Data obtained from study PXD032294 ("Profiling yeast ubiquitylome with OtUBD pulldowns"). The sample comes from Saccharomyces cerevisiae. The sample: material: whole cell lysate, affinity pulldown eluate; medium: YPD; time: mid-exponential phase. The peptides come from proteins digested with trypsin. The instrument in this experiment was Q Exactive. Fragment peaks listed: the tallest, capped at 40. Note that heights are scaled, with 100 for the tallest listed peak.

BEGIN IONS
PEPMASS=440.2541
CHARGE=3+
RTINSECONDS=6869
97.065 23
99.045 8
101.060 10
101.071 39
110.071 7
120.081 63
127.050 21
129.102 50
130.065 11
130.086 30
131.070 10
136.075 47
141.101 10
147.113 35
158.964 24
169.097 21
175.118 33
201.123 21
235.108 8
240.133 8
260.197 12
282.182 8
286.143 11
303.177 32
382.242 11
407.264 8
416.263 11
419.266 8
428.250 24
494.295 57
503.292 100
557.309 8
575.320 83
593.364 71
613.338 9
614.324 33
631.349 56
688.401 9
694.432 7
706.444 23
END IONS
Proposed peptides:
  KAIDFLQSLQR (secure, 99%)
Modified residues: none | Molecular formula: C59H99N17O17 | Monoisotopic mass: 1317.7405 Da | Explained intensity: 49% | Organism: Saccharomyces cerevisiae | Measured neutral mass: 1317.740 Da
Explained peaks: Imm-Q (101.071); Imm-F (120.081); y1 (175.118); internal-SL (201.123); y2 (303.177); y3 (416.263); b4 (428.250); y4 (503.292); b5-18 (557.309); b5 (575.320); y5-18 (613.338); y5-17 (614.324); y5 (631.349); b6 (688.401)
Likely co-fragmented peptide: GDIVSFLK, 2+, precursor 439.75. Ions: y1 (147.113); y2 (260.197); y3 (407.264); y4 (494.295); y5 (593.364); y6 (706.444)